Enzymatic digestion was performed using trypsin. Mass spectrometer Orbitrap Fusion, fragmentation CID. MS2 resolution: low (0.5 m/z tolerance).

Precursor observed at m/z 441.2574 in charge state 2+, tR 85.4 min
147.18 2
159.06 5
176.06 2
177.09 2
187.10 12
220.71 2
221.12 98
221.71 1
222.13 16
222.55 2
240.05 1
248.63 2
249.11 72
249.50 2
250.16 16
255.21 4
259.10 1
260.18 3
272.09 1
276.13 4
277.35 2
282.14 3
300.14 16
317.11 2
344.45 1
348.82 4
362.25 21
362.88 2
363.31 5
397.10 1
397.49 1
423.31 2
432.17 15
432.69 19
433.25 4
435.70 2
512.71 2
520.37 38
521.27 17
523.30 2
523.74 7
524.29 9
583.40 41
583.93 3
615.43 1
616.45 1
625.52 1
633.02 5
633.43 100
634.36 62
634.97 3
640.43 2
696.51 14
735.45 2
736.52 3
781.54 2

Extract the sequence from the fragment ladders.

The precursor ion (m/z 441.2574, charge 2+) has a neutral mass of 880.500 Da.

y series, read from the C-terminus, beginning at water plus a proton (19.018):
y2 260.18: +241.16 = a gap that could be K/Q + L/I
y3 423.31: +163.13 = Y
y4 520.37: +97.06 = P
y5 633.43: +113.06 = L/I
Last y ion to MH+: 248.08 = a gap that could be F + T, or M(+15.99) + T

The b-ion series, read from the N-terminus, with a start of 1.007 (one proton):
b2 249.11: +248.10 = a gap that could be F + T, or M(+15.99) + T
b3 362.25: +113.14 = L/I
b 735.45: +373.20 = unidentified residues
The gap from the last b ion to the whole peptide (MH+, less water) is 128.05, which corresponds to K/Q

Given the precursor mass, the b ion at 735.45 and the y ion at 260.18 break bonds that are 113.12 apart: L/I

That gives [gap 248.10]LPYL(K/Q); these steps do not settle the rest. Each L may be isoleucine.

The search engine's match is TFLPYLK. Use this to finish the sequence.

TF accounts for the 248.10 gap (calc. 248.116).
Its calculated mass is 880.506 Da, and the precursor gives 880.500.

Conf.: 99%
Assigned peaks: 221.12 [a2]; 249.11 [b2]; 260.18 [y2]; 317.11 [y5^2+]; 362.25 [b3]; 423.31 [y3]; 432.17 [parent-18^2+]; 520.37 [y4]; 521.27 [y4 M+1]; 633.43 [y5]; 735.45 [b6]